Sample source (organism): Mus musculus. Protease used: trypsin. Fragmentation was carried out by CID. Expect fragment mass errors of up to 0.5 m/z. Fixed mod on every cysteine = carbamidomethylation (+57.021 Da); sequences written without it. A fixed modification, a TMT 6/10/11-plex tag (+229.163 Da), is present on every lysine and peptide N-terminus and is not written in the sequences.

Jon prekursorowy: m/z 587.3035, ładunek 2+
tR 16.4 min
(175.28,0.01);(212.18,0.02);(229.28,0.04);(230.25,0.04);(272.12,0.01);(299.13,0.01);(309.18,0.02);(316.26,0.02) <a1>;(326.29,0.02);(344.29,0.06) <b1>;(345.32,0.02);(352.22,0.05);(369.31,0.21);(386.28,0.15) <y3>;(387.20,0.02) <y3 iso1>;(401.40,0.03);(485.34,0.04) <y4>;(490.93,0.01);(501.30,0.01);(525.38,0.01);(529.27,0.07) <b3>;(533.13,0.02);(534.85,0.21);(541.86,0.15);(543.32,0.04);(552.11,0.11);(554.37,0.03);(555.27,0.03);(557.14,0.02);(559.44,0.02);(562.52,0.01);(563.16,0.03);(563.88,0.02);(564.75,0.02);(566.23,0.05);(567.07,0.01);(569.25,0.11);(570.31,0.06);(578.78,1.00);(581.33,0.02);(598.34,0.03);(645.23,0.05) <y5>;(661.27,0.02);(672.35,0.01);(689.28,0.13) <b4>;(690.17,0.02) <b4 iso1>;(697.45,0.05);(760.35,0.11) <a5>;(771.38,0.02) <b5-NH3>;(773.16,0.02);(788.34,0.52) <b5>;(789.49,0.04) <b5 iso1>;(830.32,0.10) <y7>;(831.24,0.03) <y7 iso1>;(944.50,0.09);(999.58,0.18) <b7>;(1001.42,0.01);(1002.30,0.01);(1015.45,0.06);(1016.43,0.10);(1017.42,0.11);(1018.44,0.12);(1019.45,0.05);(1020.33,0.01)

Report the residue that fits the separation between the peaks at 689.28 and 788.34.
The observed gap, 99.06, agrees with the residue mass of valine (V), 99.07.

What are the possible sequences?
NGQCVPNR (prob. 0.99)

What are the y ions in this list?
y3, y4, y5 and y7.

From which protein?
Very low-density lipoprotein receptor (Vldlr, P98156), residues 81 to 88.